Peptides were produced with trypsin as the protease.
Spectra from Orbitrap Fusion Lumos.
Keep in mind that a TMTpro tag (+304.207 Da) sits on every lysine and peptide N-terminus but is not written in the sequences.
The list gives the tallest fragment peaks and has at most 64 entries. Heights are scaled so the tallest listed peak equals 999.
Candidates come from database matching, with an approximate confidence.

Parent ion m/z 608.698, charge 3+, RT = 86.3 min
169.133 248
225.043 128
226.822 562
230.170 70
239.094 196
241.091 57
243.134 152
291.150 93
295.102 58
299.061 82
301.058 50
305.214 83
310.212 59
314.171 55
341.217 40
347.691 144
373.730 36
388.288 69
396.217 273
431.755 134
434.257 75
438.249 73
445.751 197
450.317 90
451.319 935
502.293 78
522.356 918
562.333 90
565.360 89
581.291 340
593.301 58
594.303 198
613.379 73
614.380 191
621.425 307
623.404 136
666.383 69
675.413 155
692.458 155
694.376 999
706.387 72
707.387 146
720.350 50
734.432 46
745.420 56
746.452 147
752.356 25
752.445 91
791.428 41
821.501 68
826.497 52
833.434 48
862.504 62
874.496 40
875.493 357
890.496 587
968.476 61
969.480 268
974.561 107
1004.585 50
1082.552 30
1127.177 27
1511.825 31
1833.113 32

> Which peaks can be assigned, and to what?
b3 (694.376), y1 (451.319), y2 (522.356), b5 (890.496), b2 (581.291), y3 (621.425), y4 (692.458), internal-LE (243.134), tag ion (305.214), b1 (434.257), a3 (666.383), y5 (821.501), a5 (862.504), internal-LPV (310.212), internal-LEA (314.171), b5-CH4SO (826.497), b4 (791.428)

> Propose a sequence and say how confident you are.
EM[+15.9949]LPVLEAVAK
Estimated confidence: 0.99
Other contenders: none found
Likely co-fragmented peptide: WALAEVVETAK (3+, m/z 609.03): b2 (562.333), y3 (623.404), b3 (675.413), b4 (746.452), y4 (752.445), b5 (875.493), b6 (974.561)